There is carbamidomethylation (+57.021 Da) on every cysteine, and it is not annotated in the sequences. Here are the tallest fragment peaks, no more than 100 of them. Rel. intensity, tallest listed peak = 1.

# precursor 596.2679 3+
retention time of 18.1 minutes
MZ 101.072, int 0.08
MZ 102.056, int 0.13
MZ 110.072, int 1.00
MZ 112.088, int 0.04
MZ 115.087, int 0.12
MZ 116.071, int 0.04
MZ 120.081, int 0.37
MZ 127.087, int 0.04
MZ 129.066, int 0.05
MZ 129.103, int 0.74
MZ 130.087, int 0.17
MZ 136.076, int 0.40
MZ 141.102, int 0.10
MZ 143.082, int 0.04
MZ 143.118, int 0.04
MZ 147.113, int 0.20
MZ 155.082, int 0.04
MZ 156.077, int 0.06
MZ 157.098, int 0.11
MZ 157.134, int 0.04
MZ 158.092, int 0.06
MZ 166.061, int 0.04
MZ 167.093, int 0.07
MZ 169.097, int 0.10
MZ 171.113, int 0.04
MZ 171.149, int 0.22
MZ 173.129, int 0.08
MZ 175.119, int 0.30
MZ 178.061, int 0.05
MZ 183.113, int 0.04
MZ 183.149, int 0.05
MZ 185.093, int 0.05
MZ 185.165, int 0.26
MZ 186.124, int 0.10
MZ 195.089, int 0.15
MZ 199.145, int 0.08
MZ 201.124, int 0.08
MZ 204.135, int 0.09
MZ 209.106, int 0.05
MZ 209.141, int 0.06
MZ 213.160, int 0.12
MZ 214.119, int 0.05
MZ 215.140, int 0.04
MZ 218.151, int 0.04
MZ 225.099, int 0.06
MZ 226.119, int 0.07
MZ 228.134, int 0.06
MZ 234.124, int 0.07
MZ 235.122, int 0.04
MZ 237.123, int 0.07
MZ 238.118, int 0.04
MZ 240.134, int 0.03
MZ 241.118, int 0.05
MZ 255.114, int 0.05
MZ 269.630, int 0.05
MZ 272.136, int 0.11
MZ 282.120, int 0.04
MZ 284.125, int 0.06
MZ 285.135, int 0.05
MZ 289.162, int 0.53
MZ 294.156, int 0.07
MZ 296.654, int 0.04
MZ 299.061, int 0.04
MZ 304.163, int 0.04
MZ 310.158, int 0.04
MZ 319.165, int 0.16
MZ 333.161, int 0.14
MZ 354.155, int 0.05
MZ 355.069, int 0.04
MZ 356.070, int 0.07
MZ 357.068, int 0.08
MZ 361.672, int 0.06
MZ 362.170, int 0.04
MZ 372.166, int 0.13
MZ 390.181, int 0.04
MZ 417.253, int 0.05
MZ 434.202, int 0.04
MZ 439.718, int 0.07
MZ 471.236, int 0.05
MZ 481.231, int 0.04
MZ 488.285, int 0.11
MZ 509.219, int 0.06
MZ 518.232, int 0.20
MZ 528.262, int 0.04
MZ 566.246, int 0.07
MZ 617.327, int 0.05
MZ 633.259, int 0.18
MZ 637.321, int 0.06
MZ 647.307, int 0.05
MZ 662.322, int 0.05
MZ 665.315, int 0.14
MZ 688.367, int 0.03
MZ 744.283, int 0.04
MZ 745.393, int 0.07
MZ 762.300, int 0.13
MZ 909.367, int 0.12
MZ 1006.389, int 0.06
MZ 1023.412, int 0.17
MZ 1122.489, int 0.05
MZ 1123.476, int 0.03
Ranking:
  VGHSFHVNFEDNDNR (very strong)
PTMs: none | Theoretical neutral mass: 1785.7819 Da | Precursor mass error: -0.0 ppm | Cleavages seen: 11 of 14 | Protein's organism: Homo sapiens | Precursor neutral mass: 1785.782 Da
Assigned peaks:
102.06,immonium E
110.07,immonium H
112.09,immonium R-NH3
120.08,immonium F
129.10,a2
157.10,b2
158.09,y1-NH3
167.09,GH-CO internal
175.12,y1
186.12,VN-CO internal
195.09,GH internal
214.12,VN internal
225.10,HS internal
272.14,y2-NH3
282.12,GHS internal
285.14,FH internal
289.16,y2
294.16,b3
333.16,b6++
354.16,HSF-H2O internal
372.17,HSF internal
439.72,b8++
471.24,SFHV internal
518.23,y4
528.26,b5
633.26,y5
637.32,a6
647.31,b6-H2O
665.32,b6
762.30,y6
909.37,y7
1006.39,y8-NH3
1023.41,y8
1122.49,y9

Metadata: Taxon: Homo sapiens. Tissue biopsy cytosolic protein fraction, digested, label-free LC-MS/MS on Q Exactive. Sample details: material: breast tumor biopsy tissue; clinical group: breast adenocarcinoma. Which fragmentation method? HCD.